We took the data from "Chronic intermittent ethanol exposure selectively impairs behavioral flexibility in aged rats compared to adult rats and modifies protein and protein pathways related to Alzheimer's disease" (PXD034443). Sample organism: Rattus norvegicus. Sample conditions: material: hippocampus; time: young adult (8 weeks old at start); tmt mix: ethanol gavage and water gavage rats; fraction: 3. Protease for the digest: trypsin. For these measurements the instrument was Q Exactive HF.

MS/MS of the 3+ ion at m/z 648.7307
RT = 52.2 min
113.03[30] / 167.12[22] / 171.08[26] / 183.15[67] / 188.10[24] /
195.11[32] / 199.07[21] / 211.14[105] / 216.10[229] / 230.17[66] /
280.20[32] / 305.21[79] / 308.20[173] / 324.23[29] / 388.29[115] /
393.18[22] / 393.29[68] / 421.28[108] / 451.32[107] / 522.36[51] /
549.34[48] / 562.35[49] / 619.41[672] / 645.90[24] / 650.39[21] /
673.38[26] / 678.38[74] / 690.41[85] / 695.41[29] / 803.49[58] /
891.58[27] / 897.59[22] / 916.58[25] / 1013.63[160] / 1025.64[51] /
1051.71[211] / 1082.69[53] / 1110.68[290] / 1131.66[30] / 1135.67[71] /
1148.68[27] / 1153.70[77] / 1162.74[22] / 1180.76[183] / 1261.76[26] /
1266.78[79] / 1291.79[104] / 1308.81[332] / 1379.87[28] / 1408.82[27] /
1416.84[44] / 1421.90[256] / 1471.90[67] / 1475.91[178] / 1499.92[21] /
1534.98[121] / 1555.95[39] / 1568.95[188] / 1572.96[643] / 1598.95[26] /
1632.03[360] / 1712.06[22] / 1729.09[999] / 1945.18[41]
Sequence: TNPPLIQEK(tmtpro)PAK(tmtpro)
Confidence in the match: high
Also possible: nothing close
Elemental formula: C76[13C]14H152N18[15N]4O24
Monoisotopic mass: 1943.1701 Da
Precursor neutral mass: 1943.170 Da
Residues the ladder does not order: T1-N2
Annotated peaks: 1729.09 is y10 | 619.41 is y3 | 1632.03 is y9 | 1308.81 is y6 | 1421.90 is y7 | 216.10 is b2 | 1051.71 is y4 | 1180.76 is y5 | 308.20 is internal PPL | 1013.63 is internal PLIQEK(tmtpro) | 1534.98 is y8 | 421.28 is internal PPLI | 451.32 is y1 | 211.14 is internal PL | 1291.79 is y6-17 | 690.41 is internal QEK(tmtpro) | 305.21 is intact tag | 678.38 is internal PPLIQE | 183.15 is internal PL-28 | 803.49 is internal IQEK(tmtpro) | 522.36 is y2 | 562.35 is internal EK(tmtpro) | 549.34 is internal PPLIQ | 195.11 is internal PP | 324.23 is internal PLI | 188.10 is a2 | 645.90 is y6-18^2+ | 167.12 is internal PP-28 | 1162.74 is y5-18 | 1712.06 is y10-17 | 393.18 is b4-17 | 199.07 is b2-17